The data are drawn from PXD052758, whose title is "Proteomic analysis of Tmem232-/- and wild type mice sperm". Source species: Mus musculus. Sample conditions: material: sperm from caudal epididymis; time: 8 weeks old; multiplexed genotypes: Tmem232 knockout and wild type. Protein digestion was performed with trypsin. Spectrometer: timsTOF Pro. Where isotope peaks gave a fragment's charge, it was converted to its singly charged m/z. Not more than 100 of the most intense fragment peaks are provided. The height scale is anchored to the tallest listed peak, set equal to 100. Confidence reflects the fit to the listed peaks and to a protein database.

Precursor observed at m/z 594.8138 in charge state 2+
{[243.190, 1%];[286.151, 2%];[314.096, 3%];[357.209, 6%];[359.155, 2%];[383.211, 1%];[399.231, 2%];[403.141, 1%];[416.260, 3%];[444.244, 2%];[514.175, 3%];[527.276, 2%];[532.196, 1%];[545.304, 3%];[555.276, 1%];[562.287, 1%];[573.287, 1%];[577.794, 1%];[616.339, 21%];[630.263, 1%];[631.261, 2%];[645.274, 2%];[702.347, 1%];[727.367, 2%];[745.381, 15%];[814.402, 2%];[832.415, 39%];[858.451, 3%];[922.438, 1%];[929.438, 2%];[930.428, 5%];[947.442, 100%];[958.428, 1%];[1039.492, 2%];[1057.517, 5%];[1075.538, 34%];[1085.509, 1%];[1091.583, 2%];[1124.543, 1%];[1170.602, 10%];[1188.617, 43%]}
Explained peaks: y(2)-NH3 at 286.151, b(3) at 357.209, y(3)-NH3 at 399.231, y(3) at 416.260, b(4) at 444.244, y(4) at 545.304, b(5)-H2O at 555.276, b(5) at 573.287, y(5) at 616.339, y(6)-H2O at 727.367, y(6) at 745.381, y(7)-H2O at 814.402, y(7) at 832.415, y(8)-H2O at 929.438, y(8) at 947.442, y(9)-H2O at 1057.517, y(9) at 1075.538, precursor at 1188.617
Top candidate: LKDSEAELQR
Estimated confidence: 0.99
Not ruled out: none close
Modifications: none | Formula: C49H85N15O19 | Monoisotopic mass: 1187.6146 Da | Bonds covered: 7 of 9 | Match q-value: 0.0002 | Source protein: Septin-7 (Septin7, O55131) | Protein positions: 371-380 | Precursor neutral mass: 1187.613 Da